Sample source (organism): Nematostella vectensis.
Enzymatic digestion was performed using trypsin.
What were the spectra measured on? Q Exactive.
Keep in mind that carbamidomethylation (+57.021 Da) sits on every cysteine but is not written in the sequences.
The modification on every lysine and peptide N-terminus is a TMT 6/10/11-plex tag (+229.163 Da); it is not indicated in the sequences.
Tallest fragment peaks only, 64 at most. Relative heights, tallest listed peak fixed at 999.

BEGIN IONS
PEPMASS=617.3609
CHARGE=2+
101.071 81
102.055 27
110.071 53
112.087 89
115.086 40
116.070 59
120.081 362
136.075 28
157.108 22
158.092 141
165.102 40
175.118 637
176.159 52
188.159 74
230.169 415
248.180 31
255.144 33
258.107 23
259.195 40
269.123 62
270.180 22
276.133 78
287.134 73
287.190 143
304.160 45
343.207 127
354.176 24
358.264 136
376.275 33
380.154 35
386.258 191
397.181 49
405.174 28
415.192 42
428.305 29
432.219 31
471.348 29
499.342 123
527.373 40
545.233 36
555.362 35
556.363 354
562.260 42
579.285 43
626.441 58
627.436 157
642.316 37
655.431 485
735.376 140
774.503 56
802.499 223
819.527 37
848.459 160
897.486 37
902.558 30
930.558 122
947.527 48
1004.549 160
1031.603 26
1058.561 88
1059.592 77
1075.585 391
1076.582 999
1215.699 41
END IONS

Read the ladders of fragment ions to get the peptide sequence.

From precursor m/z 617.3609 and charge 2+, the neutral mass comes to 1232.707 Da.

y fragments, read from the C-terminus, starting with one water and one proton (19.018):
y1 175.118: +156.100 = R
y2 304.160: +129.042 = E
y3 432.219: +128.059 = Q
y4 579.285: +147.066 = F
y? 735.376: +156.091 = perhaps R, or G + V (order unknown)
y? 848.459: +113.083 = L/I
y? 947.527: +99.068 = V
From the last y ion up to MH+: 286.19 = G with the terminal +229.16

Start at 1.007 (a proton) and follow the b series from the N-terminus:
b1 287.190: +286.183 = G with the terminal +229.16
b2 386.258: +99.068 = V
b3 499.342: +113.084 = L/I
b4 556.363: +57.021 = G
b5 655.431: +99.068 = V
b6 802.499: +147.068 = F
b7 930.558: +128.059 = Q
b8 1059.592: +129.034 = E
From the last b ion to the whole peptide (MH+, less water): 156.11 = R

GVLGVFQER, calculated mass 1232.708 Da, is the peptide that was matched. Note that the steps do not separate L from I.

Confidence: very high
Fragment annotation: y1+ (175.12); y2+ (304.16); y3+ (432.22); y4+ (579.29); y6+ (735.38); y7+ (848.46); y8+ (947.53); b1+ (287.19); b2+ (386.26); b3+ (499.34); b4+ (556.36); b5+ (655.43); b6+ (802.50); b7+ (930.56); b8+ (1059.59); y1-H2O+ (157.11); y1-NH3+ (158.09); y2-NH3+ (287.13); y3-NH3+ (415.19); y4-NH3+ (562.26); a1+ (259.20); a2+ (358.26); a3+ (471.35); a5+ (627.44); a6+ (774.50); a7+ (902.56); a8+ (1031.60); int QE (258.11); int VLG (270.18); int FQ (276.13); int FQE (405.17); Q immonium (101.07); E immonium (102.06); R-NH3 immonium (112.09); F immonium (120.08); tag ion (230.17)